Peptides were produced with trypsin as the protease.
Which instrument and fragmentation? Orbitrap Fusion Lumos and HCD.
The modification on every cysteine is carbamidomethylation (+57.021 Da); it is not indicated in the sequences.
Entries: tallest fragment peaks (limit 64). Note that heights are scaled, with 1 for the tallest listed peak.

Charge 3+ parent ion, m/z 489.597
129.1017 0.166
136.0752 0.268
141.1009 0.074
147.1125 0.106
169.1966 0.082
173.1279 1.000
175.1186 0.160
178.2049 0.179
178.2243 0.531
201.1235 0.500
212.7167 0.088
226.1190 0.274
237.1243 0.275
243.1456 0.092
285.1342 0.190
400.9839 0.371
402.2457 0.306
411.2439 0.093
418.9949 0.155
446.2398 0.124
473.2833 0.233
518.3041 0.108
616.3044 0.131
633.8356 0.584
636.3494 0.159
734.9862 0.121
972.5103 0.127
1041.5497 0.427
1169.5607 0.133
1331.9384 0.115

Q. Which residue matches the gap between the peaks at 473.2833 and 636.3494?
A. Observed 163.0661, residue mass 163.0633, matched to tyrosine (Y).

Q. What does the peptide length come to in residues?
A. Its length is 12 residues.

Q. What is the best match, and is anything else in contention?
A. TVPQYK[GG]YAAGVR, very strong, 99%

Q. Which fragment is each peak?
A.
mz,ion
175.1186,y1
402.2457,y4
473.2833,y5
636.3494,y6
1041.5497,y8
633.8356,y10++
201.1235,b2
173.1279,a2
226.1190,int(PQ)
136.0752,Y immonium

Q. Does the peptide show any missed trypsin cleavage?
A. None.